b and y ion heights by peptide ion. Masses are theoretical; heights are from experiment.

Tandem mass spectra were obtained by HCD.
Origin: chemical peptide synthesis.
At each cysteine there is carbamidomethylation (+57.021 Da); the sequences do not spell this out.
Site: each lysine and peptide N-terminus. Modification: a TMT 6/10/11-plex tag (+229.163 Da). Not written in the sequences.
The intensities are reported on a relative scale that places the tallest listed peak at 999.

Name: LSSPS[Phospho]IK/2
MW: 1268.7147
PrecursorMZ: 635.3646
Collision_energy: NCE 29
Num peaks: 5
343.254 999 b1
376.276 979 y1
430.286 410 b2
489.360 350 y2
927.475 60 y6

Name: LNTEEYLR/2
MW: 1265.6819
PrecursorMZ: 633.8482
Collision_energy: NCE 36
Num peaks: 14
175.119 689 y1
288.203 60 y2
343.254 220 b1
451.266 300 y3
457.297 120 b2
558.345 130 b3
580.309 260 y4
687.387 400 b4
709.352 70 y5
810.399 110 y6
816.430 999 b5
924.442 360 y7
979.493 579 b6
1092.578 240 b7

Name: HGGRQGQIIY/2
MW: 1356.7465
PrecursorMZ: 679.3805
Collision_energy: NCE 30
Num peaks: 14
182.081 50 y1
295.165 60 y2
367.229 200 b1
383.220 40 b5²⁺
411.730 60 b6²⁺
424.251 20 b2
475.760 250 b7²⁺
532.302 709 b8²⁺
588.844 999 b9²⁺
637.373 30 b4
934.510 50 y8
950.512 20 b7
991.532 190 y9
1063.596 50 b8

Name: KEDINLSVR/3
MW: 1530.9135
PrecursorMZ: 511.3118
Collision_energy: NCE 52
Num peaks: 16
175.119 470 y1
274.187 60 y2
294.218 30 b1²⁺
358.739 70 b2²⁺
361.219 60 y3
416.252 999 b3²⁺
472.794 70 b4²⁺
474.303 50 y4
529.816 180 b5²⁺
587.428 10 b1
588.346 50 y5
701.430 150 y6
816.457 30 y7
831.498 60 b3
945.500 20 y8
1058.625 10 b5